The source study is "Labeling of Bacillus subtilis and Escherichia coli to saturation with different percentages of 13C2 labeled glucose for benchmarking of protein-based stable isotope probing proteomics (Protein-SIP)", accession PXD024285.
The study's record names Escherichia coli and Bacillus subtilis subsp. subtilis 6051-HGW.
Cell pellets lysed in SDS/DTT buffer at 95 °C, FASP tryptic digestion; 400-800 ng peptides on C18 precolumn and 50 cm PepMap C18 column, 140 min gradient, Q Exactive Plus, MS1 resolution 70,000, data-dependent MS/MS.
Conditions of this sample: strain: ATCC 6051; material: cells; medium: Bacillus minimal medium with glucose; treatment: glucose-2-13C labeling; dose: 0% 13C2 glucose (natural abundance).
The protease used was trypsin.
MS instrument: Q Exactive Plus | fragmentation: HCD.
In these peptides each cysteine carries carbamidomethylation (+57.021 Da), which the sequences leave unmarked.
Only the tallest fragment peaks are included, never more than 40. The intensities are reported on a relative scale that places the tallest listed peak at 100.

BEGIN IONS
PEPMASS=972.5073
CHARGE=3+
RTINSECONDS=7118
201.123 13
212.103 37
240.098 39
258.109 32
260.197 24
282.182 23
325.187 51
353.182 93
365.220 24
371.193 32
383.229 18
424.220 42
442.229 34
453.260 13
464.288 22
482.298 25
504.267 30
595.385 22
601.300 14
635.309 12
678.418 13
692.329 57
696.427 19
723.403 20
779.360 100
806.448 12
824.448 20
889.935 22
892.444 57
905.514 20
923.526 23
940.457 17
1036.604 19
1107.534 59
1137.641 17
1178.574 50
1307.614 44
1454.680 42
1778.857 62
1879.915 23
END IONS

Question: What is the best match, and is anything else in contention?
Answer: EQLAPLATVITPNLFEASQLSGMDELK
Confidence in the match: near certain, 99%

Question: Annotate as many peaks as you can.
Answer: 201.12 = internal-TV, 212.10 = internal-PN, 240.10 = b2-H2O, 258.11 = b2, 260.20 = y2, 282.18 = internal-LAP, 325.19 = internal-PNL, 353.18 = b3-H2O, 371.19 = b3, 383.23 = internal-PLAT, 424.22 = b4-H2O, 442.23 = b4, 482.30 = internal-PLATV, 504.27 = y4, 595.39 = internal-PLATVI, 601.30 = internal-PNLFE, 635.31 = y5, 692.33 = y6, 723.40 = b7, 779.36 = y7, 806.45 = b8-H2O, 824.45 = b8, 889.94 = y16^2, 892.44 = y8, 905.51 = b9-H2O, 923.53 = b9, 940.46 = y17^2, 1036.60 = b10, 1107.53 = y10, 1137.64 = b11, 1178.57 = y11, 1307.61 = y12, 1454.68 = y13, 1778.86 = y16, 1879.92 = y17

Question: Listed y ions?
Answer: y2, y4, y5, y6, y7, y8, y10, y11, y12, y13, y16 and y17.

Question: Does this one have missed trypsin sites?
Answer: Missed sites: 0.